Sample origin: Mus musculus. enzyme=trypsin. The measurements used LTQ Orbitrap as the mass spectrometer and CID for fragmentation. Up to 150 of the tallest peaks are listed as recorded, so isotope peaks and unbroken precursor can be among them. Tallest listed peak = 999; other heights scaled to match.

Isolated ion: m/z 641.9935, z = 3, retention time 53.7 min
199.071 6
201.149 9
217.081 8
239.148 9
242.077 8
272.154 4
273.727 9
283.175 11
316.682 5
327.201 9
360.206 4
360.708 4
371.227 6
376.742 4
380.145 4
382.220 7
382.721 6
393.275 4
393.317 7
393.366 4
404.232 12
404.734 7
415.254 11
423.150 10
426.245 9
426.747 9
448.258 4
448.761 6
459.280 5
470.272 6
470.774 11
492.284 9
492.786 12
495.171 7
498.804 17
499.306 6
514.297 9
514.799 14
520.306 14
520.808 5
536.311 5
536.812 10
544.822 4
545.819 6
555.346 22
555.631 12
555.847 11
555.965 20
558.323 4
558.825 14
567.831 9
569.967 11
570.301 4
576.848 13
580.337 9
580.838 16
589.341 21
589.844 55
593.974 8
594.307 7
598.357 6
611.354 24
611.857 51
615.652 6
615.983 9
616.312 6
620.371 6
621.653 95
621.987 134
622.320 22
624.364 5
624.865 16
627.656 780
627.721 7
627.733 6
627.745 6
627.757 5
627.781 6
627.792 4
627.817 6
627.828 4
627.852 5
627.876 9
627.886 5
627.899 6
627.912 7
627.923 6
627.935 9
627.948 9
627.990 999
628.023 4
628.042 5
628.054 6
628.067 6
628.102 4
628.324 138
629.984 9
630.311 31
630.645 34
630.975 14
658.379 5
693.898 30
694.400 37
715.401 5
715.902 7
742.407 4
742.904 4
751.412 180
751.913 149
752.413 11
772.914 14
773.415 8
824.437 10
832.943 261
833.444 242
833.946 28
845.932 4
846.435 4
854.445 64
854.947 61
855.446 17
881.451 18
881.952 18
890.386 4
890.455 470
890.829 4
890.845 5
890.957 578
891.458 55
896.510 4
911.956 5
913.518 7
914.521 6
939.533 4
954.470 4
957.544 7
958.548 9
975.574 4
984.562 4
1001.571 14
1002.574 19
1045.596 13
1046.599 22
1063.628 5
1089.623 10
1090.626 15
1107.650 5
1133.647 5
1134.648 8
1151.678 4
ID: no peptide assigned